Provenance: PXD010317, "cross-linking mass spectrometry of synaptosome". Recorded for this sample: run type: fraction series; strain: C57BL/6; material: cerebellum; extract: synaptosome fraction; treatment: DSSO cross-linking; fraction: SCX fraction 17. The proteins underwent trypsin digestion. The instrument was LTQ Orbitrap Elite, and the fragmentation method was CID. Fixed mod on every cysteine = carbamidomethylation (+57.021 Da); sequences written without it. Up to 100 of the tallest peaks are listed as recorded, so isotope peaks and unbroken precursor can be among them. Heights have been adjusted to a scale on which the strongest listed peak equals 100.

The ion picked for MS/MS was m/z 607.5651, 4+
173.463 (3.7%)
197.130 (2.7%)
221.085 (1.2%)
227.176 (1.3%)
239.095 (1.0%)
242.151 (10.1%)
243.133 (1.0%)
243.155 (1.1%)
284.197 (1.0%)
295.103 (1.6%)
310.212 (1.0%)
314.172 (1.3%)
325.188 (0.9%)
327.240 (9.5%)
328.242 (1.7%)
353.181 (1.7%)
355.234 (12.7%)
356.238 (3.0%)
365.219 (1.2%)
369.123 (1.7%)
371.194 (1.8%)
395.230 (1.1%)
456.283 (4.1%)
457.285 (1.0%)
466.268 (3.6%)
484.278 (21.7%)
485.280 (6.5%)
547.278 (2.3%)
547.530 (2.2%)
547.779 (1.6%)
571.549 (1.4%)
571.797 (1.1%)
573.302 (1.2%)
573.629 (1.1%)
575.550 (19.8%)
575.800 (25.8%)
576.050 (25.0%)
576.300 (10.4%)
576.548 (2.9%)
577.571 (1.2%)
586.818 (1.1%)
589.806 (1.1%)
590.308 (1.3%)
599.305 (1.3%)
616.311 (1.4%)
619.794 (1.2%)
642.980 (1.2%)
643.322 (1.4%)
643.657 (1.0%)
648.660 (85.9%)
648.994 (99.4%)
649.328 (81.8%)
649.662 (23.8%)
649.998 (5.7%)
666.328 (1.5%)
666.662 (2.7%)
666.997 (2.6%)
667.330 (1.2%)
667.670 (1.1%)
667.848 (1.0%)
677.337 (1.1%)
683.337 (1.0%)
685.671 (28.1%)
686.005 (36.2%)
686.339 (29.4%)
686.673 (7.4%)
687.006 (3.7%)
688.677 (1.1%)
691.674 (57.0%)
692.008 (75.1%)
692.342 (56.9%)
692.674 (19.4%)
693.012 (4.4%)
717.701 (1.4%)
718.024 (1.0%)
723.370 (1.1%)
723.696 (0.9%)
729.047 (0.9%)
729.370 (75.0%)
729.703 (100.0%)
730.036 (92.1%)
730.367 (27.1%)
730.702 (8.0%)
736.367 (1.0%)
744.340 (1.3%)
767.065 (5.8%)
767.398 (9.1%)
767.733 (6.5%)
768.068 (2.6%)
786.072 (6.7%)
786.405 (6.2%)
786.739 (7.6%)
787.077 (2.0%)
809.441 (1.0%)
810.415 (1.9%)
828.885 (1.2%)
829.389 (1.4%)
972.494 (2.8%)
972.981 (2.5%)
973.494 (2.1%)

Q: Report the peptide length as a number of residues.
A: 22 residues in total.

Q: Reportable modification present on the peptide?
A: Nope.

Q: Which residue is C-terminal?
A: The residue is lysine (K).

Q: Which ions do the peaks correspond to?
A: 227.176 -> int LL, 242.151 -> b3+, 243.133 -> int LE, 243.155 -> b3+ isotope, 284.197 -> int GLL, 325.188 -> int LNP, 327.240 -> a4+, 328.242 -> a4+ isotope, 355.234 -> b4+, 356.238 -> b4+ isotope, 365.219 -> y3+, 456.283 -> a5+, 457.285 -> a5+ isotope, 466.268 -> b5-H2O+, 484.278 -> b5+, 485.280 -> b5+ isotope, 547.278 -> y19++++, 547.530 -> y19++++ isotope, 547.779 -> y19++++ 2nd isotope, 573.302 -> y15+++, 575.550 -> y20++++, 575.800 -> y20++++ isotope, 576.050 -> y20++++ 2nd isotope, 576.300 -> y20++++ 3rd isotope, 589.806 -> y21++++, 648.660 -> y17+++, 648.994 -> y17+++ isotope, 649.328 -> y17+++ 2nd isotope, 649.662 -> y17+++ 3rd isotope, 667.848 -> y12++, 691.674 -> y18+++, 692.008 -> y18+++ isotope, 692.342 -> y18+++ 2nd isotope, 692.674 -> y18+++ 3rd isotope, 729.370 -> y19+++, 729.703 -> y19+++ isotope, 730.036 -> y19+++ 2nd isotope, 730.367 -> y19+++ 3rd isotope, 736.367 -> y13++, 767.065 -> y20+++, 767.398 -> y20+++ isotope, 767.733 -> y20+++ 2nd isotope, 768.068 -> y20+++ 3rd isotope, 786.072 -> y21+++, 786.405 -> y21+++ isotope, 786.739 -> y21+++ 2nd isotope, 787.077 -> y21+++ 3rd isotope, 809.441 -> b8+, 972.494 -> y17++

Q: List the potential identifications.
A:
#1 AGLLEPEVFHLNPARSDTDAFK - 0.99